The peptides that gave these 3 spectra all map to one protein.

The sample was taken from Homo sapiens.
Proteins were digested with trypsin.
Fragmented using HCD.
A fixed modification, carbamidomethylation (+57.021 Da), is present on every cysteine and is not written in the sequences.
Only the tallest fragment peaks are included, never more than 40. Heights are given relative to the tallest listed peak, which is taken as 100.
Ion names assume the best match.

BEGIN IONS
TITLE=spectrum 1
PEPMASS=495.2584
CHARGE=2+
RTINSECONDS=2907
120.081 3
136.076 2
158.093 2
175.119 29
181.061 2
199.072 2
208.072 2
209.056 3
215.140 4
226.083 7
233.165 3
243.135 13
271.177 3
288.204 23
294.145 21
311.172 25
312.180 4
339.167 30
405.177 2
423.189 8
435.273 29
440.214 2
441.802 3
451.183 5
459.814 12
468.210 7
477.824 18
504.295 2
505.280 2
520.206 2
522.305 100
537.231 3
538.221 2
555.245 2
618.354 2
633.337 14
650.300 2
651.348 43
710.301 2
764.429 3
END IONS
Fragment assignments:
Imm-F 120.081
y1-NH3 158.093
y1 175.119
b2-H2O 208.072
b2-NH3 209.056
internal-LE-CO 215.140
b2 226.083
internal-LE 243.135
y2-NH3 271.177
y2 288.204
a3 311.172
b3 339.167
y3 435.273
a4 440.214
b4-NH3 451.183
b4 468.210
y4-H2O 504.295
y4-NH3 505.280
y4 522.305
b5-H2O 537.231
b5-NH3 538.221
b5 555.245
y5-H2O 633.337
y5 651.348
y6 764.429
Candidate sequences: {"[Gln->pyro-Glu]-QNLESFIR": 0.99}

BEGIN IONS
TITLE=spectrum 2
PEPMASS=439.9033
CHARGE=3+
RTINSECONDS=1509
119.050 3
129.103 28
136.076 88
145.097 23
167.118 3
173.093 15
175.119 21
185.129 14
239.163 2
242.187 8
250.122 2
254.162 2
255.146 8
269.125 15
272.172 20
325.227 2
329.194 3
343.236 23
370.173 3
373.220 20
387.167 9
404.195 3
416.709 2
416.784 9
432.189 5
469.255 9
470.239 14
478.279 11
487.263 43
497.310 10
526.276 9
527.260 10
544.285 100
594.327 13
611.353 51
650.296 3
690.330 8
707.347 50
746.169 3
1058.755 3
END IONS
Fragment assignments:
Imm-Y 136.076
y1 175.119
b2 242.187
y2-H2O 254.162
y2-NH3 255.146
internal-PGN 269.125
y2 272.172
b3-H2O 325.227
b3 343.236
internal-TPGN 370.173
y3 373.220
internal-PGNY 432.189
y4-H2O 469.255
y4-NH3 470.239
y4 487.263
b5 497.310
y5-H2O 526.276
y5-NH3 527.260
y5 544.285
b6-NH3 594.327
b6 611.353
y6 707.347
Candidate sequences: {"KITPGNYGNTPR": 0.99}

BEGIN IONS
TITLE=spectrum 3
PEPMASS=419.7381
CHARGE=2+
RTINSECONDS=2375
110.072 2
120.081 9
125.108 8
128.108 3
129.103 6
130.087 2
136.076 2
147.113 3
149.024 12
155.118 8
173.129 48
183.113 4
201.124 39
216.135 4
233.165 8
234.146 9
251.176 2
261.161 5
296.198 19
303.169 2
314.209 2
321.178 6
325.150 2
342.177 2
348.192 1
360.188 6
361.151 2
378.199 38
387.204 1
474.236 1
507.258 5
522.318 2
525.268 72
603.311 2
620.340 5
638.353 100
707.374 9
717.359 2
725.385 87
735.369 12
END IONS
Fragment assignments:
Imm-F 120.081
y1-H2O 129.103
y1-NH3 130.087
y1 147.113
a2 173.129
b2-H2O 183.113
b2 201.124
y2-H2O 216.135
internal-LF-CO 233.165
y2 234.146
internal-LF 261.161
b3-H2O 296.198
y3-H2O 303.169
b3 314.209
y3 321.178
internal-SLF 348.192
y4-H2O 360.188
y4 378.199
y5-H2O 507.258
y5 525.268
y6-H2O 620.340
y6 638.353
y7-H2O 707.374
y7 725.385
Candidate sequences: {"LSLFGSSK": 0.99}

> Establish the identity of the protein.
Terminal uridylyltransferase 7 (TUT7, Q5VYS8).

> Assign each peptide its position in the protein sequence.
KITPGNYGNTPR (55-66), QNLESFIR (1027-1034), LSLFGSSK (1042-1049).

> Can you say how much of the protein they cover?
Coverage = 28/1495 residues = 2%.